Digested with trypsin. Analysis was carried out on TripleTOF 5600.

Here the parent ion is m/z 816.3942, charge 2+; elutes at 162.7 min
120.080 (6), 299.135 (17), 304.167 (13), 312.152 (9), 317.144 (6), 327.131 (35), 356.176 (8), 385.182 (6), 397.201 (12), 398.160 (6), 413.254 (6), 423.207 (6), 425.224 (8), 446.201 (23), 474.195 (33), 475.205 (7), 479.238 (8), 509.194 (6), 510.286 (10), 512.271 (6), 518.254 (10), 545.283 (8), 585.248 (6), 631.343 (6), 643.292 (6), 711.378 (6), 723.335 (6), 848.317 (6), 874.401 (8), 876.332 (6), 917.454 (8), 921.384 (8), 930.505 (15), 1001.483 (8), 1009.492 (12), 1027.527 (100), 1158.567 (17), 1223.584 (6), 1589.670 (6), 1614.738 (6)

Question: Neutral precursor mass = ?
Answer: By the relation M = (m/z − 1.00728) × 2, M is 1630.774 Da.

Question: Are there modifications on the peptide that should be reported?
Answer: Yes, list cyclisation to pyroglutamate on the N-terminus.

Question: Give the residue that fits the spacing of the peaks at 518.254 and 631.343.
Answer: The gap is 113.089, which matches leucine or isoleucine (L/I), residue mass 113.084.

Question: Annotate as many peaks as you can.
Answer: 304.167 y2, 518.254 y4, 631.343 y5, 930.505 y8, 1027.527 y9, 1158.567 y10, 327.131 b4, 474.195 b5, 299.135 a4, 446.201 a5, 120.080 immonium F

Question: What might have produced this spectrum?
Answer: (pyro)-QSGAFMPIGEIVDER
ID confidence: confident
Alternatives: -

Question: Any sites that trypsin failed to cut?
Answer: None were missed.